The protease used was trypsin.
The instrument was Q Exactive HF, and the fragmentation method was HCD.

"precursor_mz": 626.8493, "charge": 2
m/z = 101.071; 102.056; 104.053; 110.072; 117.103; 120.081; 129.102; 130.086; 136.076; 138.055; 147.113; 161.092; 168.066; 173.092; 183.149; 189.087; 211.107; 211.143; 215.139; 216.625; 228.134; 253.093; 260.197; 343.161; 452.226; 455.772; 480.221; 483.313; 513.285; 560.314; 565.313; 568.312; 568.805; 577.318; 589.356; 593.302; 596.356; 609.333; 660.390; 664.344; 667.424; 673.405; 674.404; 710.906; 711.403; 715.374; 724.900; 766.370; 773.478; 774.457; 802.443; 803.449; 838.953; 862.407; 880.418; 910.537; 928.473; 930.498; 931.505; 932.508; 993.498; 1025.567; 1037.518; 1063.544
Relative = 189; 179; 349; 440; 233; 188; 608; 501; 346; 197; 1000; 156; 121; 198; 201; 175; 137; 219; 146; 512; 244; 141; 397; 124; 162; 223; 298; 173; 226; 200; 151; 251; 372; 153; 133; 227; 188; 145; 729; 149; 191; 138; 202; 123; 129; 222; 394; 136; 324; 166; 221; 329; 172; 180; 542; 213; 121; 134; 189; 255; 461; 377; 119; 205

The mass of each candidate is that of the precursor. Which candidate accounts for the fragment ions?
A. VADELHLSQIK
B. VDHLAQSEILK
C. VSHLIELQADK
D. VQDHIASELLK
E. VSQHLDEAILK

Best fit: D
Matching the b and y ions to the spectrum gives 4 for A, 7 for B, 2 for C, 17 for D and 7 for E.

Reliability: 99%
Peak identities: [(101.07, "imm Q"), (102.06, "imm E"), (110.07, "imm H"), (129.10, "y1-H2O"), (130.09, "y1-NH3"), (147.11, "y1"), (211.11, "b2-NH3"), (228.13, "b2"), (253.09, "int DH"), (260.20, "y2"), (343.16, "b3"), (452.23, "a4"), (455.77, "y8²⁺"), (480.22, "b4"), (513.29, "y9²⁺"), (565.31, "a5"), (568.31, "y10-H2O²⁺"), (568.81, "y10-NH3²⁺"), (577.32, "y10²⁺"), (589.36, "y5"), (593.30, "b5"), (660.39, "y6"), (664.34, "b6"), (773.48, "y7"), (862.41, "b8-H2O"), (880.42, "b8"), (910.54, "y8"), (993.50, "b9"), (1025.57, "y9")]